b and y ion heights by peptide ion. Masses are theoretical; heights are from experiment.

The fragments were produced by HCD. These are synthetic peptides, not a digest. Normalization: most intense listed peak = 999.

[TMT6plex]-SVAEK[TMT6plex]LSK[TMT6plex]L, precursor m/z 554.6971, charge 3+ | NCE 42
317.2022 889 b1+
416.2707 719 b2+
487.3078 999 b3+
489.3598 350 y2+
523.8705 450 y5++
543.8498 310 b6++
576.3918 929 y3+
587.3658 290 b7++
588.3918 270 y6++
616.3503 599 b4+
623.9104 549 y7++
673.4446 440 y8++
689.4759 589 y4+
973.6083 60 b5+
1086.6923 40 b6+
1173.7244 30 b7+
1175.7764 70 y6+

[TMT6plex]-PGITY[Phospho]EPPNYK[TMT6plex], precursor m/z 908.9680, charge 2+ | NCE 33
327.2230 10 b1+
376.2757 330 y1+
384.2444 220 b2+
497.3285 370 b3+
539.3391 170 y2+
598.3762 160 b4+
653.3820 50 y3+
750.4348 150 y4+
841.4058 100 b5+
847.4875 999 y5+
970.4484 509 b6+
976.5301 70 y6+
1067.5012 50 b7+
1219.5598 40 y7+
1278.5969 50 b9+
1320.6074 90 y8+
1433.6915 30 y9+
1441.6602 40 b10+

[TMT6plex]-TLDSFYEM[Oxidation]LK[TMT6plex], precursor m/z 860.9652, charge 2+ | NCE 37
331.2179 430 b1+
376.2757 549 y1+
444.3019 180 b2+
489.3598 270 y2+
559.3289 999 b3+
636.3952 40 y3+
646.3609 300 b4+
765.4378 330 y4+
793.4293 390 b5+
928.5011 220 y5+
956.4927 260 b6+
1085.5353 390 b7+
1162.6016 40 y7+
1232.5707 30 b8+
1277.6285 10 y8+
1345.6547 10 b9+

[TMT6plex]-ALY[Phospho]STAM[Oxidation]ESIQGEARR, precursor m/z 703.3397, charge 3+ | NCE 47
175.1190 959 y1+
201.6322 160 y3++
266.1535 50 y4++
294.6642 60 y5++
301.2073 789 b1+
331.2201 40 y2+
358.6935 90 y6++
402.2572 120 y3+
414.2914 999 b2+
415.2356 90 y7++
458.7516 130 y8++
523.2729 60 y9++
588.3212 150 y5+
657.3210 619 b3+
716.3798 210 y6+
726.3490 150 y13++
744.3531 230 b4+
829.4639 20 y7+
845.4008 210 b5+
916.4379 140 b6+
1045.5385 20 y9+

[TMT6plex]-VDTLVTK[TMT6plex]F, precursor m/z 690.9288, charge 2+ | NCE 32
329.2386 999 b1+
444.2656 490 b2+
523.3442 120 y2+
545.3132 160 b3+
608.3893 370 b7++
624.3918 330 y3+
658.3973 280 b4+
723.4603 250 y4+
757.4657 310 b5+
836.5443 140 y5+
858.5134 100 b6+
937.5920 450 y6+
1052.6189 390 y7+

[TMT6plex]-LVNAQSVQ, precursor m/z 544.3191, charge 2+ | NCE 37
147.0764 999 y1+
246.1448 180 y2+
333.1768 10 y3+
343.2543 240 b1+
442.3227 300 b2+
556.3656 639 b3+
627.4027 470 b4+
755.4613 360 b5+
842.4933 390 b6+
941.5618 40 b7+

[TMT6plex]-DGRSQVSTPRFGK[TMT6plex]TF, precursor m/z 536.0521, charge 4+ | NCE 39
166.0863 161 y1+
267.1339 126 y2+
279.6635 276 b3++
323.1795 80 b4++
345.1971 562 b1+
387.2088 172 b5++
402.2186 103 b2+
414.7445 23 y5++
436.7430 92 b6++
438.5756 218 b10+++
480.2590 230 b7++
530.7828 539 b8++
558.3197 57 b3+
579.3093 92 b9++
591.8453 138 y8++
599.6705 896 y14+++
624.3918 80 y3+
635.3613 999 y9++
645.3517 172 b4+
657.3598 230 b10++
681.4133 299 y4+
684.8955 390 y10++
748.9248 80 y11++
759.4047 103 b12++
792.4408 115 y12++
828.4817 264 y5+

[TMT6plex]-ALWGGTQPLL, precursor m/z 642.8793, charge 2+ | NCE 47
132.1019 30 y1+
245.1860 160 y2+
301.2073 839 b1+
342.2387 90 y3+
414.2914 999 b2+
600.3707 350 b3+
657.3922 320 b4+
714.4136 380 b5+
815.4613 100 b6+
943.5199 40 b7+

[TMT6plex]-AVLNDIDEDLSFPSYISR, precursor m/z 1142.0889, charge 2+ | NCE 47
175.1190 200 y1+
262.1510 60 y2+
301.2073 999 b1+
375.2350 40 y3+
400.2757 470 b2+
513.3598 130 b3+
538.2984 20 y4+
625.3304 10 y5+
627.4027 70 b4+
722.3832 70 y6+
742.4297 230 b5+
855.5137 20 b6+
869.4516 20 y7+
956.4836 10 y8+
970.5406 30 b7+
1069.5676 60 y9+
1214.6102 30 b9+